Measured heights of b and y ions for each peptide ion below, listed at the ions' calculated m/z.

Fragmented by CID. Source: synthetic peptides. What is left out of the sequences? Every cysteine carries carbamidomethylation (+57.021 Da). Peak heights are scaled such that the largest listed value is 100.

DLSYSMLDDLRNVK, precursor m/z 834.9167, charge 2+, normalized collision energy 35
(316.150, 5) <b3>
(360.224, 7) <y3>
(479.214, 2) <b4>
(486.777, 2) <y8++>
(516.325, 13) <y4>
(552.298, 1) <y9++>
(566.246, 6) <b5>
(595.814, 8) <y10++>
(629.409, 53) <y5>
(655.308, 3) <b11++>
(677.345, 30) <y11++>
(697.286, 10) <b6>
(712.330, 13) <b12++>
(720.861, 59) <y12++>
(744.436, 50) <y6>
(761.864, 7) <b13++>
(777.403, 100) <y13++>
(810.370, 11) <b7>
(859.463, 31) <y7>
(925.397, 7) <b8>
(972.547, 34) <y8>
(1040.424, 8) <b9>
(1103.588, 20) <y9>
(1153.508, 2) <b10>
(1190.620, 31) <y10>
(1309.609, 9) <b11>
(1353.683, 6) <y11>
(1423.652, 7) <b12>
(1440.715, 4) <y12>
(1522.721, 17) <b13>

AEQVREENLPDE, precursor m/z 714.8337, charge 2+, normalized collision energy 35
(263.087, 3) <y2>
(360.140, 65) <y3>
(473.224, 10) <y4>
(535.267, 4) <b9++>
(584.315, 7) <b5>
(587.267, 3) <y5>
(614.794, 4) <y10++>
(641.307, 6) <b11++>
(679.315, 1) <y11++>
(842.400, 6) <b7>
(845.352, 2) <y7>
(956.443, 11) <b8>
(1001.453, 3) <y8>
(1069.527, 100) <b9>
(1100.522, 1) <y9>

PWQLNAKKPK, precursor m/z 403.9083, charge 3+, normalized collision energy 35
(244.166, 14) <y2>
(284.139, 57) <b2>
(372.261, 14) <y3>
(412.198, 29) <b3>
(463.793, 50) <y8++>
(483.780, 29) <b8++>
(500.355, 14) <y4>
(525.282, 14) <b4>
(532.306, 29) <b9++>
(556.832, 100) <y9++>
(571.393, 14) <y5>
(639.325, 7) <b5>

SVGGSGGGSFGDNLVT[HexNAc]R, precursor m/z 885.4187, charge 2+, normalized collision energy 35
(388.183, 3) <b5>
(445.204, 2) <b6>
(479.246, 17) <y2>
(502.226, 2) <b7>
(559.247, 3) <b8>
(578.314, 10) <y3>
(634.810, 1) <y10++>
(646.279, 7) <b9>
(663.320, 2) <y11++>
(691.398, 100) <y4>
(792.368, 10) <y15++>
(793.348, 13) <b10>
(805.441, 8) <y5>
(841.903, 2) <y16++>
(850.369, 2) <b11>
(920.468, 2) <y6>
(965.396, 18) <b12>
(977.490, 10) <y7>
(1079.439, 4) <b13>
(1124.558, 6) <y8>
(1192.523, 11) <b14>
(1211.590, 3) <y9>
(1268.612, 3) <y10>
(1291.591, 22) <b15>
(1325.633, 2) <y11>
(1382.655, 6) <y12>

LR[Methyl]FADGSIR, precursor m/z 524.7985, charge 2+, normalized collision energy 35
(175.119, 7) <y1>
(284.208, 2) <b2>
(288.203, 2) <y2>
(431.277, 2) <b3>
(432.257, 100) <y4>
(437.743, 1) <b8++>
(468.257, 2) <y8++>
(502.314, 4) <b4>
(547.283, 3) <y5>
(617.341, 94) <b5>
(618.321, 22) <y6>
(674.362, 1) <b6>
(761.394, 8) <b7>
(765.389, 20) <y7>
(874.478, 12) <b8>

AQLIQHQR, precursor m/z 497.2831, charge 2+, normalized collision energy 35
(175.119, 44) <y1>
(200.103, 75) <b2>
(284.651, 8) <y4++>
(303.178, 47) <y2>
(313.187, 69) <b3>
(341.193, 33) <y5++>
(397.735, 75) <y6++>
(410.227, 22) <b7++>
(426.271, 22) <b4>
(440.236, 89) <y3>
(461.764, 44) <y7++>
(554.330, 19) <b5>
(568.295, 100) <y4>
(681.379, 97) <y5>
(691.389, 31) <b6>
(794.463, 83) <y6>
(819.447, 33) <b7>

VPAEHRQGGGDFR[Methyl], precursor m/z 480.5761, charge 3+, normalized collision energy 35
(168.605, 4) <y2++>
(197.128, 4) <b2>
(336.203, 69) <y2>
(397.208, 4) <b4>
(409.717, 2) <b7++>
(453.731, 8) <y8++>
(466.738, 4) <b9++>
(522.260, 18) <y9++>
(552.763, 100) <b11++>
(586.781, 10) <y10++>
(622.294, 57) <y6>
(670.826, 22) <y12++>

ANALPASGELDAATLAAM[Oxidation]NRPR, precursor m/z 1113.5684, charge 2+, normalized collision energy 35
(594.319, 12) <y11++>
(928.968, 25) <y18++>
(1039.505, 62) <b11>
(1187.631, 100) <y11>

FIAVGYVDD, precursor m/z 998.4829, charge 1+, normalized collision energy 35
(332.197, 3) <b3>
(348.140, 3) <y3>
(431.265, 7) <b4>
(488.287, 7) <b5>
(511.203, 4) <y4>
(568.225, 15) <y5>
(651.350, 75) <b6>
(667.293, 64) <y6>
(738.330, 51) <y7>
(750.419, 100) <b7>
(851.415, 2) <y8>
(865.445, 49) <b8>

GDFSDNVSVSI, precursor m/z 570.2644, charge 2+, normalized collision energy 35
(173.056, 5) <b2>
(219.134, 100) <y2>
(320.124, 39) <b3>
(405.234, 18) <y4>
(407.156, 1) <b4>
(504.303, 37) <y5>
(522.183, 18) <b5>
(636.226, 5) <b6>
(733.373, 20) <y7>
(735.294, 54) <b7>
(820.405, 15) <y8>
(822.326, 6) <b8>
(921.395, 39) <b9>
(1008.427, 7) <b10>

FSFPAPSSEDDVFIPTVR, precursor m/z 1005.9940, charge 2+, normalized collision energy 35
(472.288, 77) <y4>
(550.266, 5) <b5>
(585.372, 13) <y5>
(731.365, 24) <y13++>
(732.440, 20) <y6>
(734.351, 2) <b7>
(766.883, 1) <y14++>
(815.410, 100) <y15++>
(831.509, 6) <y7>
(888.944, 48) <y16++>
(932.460, 1) <y17++>
(946.536, 4) <y8>
(950.425, 2) <b9>
(1061.563, 5) <y9>
(1065.452, 1) <b10>
(1180.479, 2) <b11>
(1190.605, 3) <y10>
(1277.637, 4) <y11>
(1279.548, 6) <b12>
(1364.669, 2) <y12>
(1426.616, 4) <b13>
(1461.722, 35) <y13>
(1532.759, 2) <y14>
(1539.700, 27) <b14>
(1629.812, 6) <y15>
(1836.869, 1) <b17>

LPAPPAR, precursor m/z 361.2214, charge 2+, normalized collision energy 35
(175.119, 1) <y1>
(211.144, 25) <b2>
(220.634, 14) <y4++>
(256.153, 13) <y5++>
(282.181, 22) <b3>
(304.679, 100) <y6++>
(343.209, 11) <y3>
(440.262, 55) <y4>
(511.299, 59) <y5>
(608.352, 10) <y6>

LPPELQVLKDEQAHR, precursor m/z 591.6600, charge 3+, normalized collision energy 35
(211.144, 2) <b2>
(548.299, 1) <y9++>
(567.332, 2) <b10++>
(668.870, 2) <y11++>
(733.392, 1) <y12++>
(781.918, 100) <y13++>
(830.444, 4) <y14++>

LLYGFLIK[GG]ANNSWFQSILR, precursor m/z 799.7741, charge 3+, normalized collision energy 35
(227.175, 3) <b2>
(244.663, 2) <y4++>
(288.203, 10) <y2>
(382.227, 4) <y6++>
(390.239, 5) <b3>
(401.287, 4) <y3>
(447.260, 5) <b4>
(475.266, 5) <y7++>
(488.319, 23) <y4>
(518.782, 4) <y8++>
(531.821, 2) <b8++>
(567.340, 5) <b9++>
(575.804, 6) <y9++>
(594.329, 28) <b5>
(616.378, 32) <y5>
(624.361, 7) <b10++>
(632.825, 18) <y10++>
(668.344, 32) <y11++>
(681.382, 10) <b11++>
(707.413, 52) <b6>
(724.898, 52) <b12++>
(763.446, 60) <y6>
(789.413, 68) <y12++>
(817.938, 7) <b13++>
(820.497, 29) <b7>
(845.955, 100) <y13++>
(891.472, 3) <b14++>
(902.497, 25) <y14++>
(949.525, 26) <y7>
(955.502, 6) <b15++>
(976.031, 42) <y15++>
(999.018, 6) <b16++>
(1004.542, 39) <y16++>
(1036.557, 18) <y8>
(1055.560, 6) <b17++>
(1062.635, 26) <b8>
(1086.073, 98) <y17++>
(1112.102, 5) <b18++>
(1133.672, 13) <b9>
(1142.615, 4) <y18++>
(1150.600, 9) <y9>
(1247.715, 4) <b10>
(1264.643, 5) <y10>
(1335.680, 3) <y11>
(1361.758, 2) <b11>
(1448.790, 2) <b12>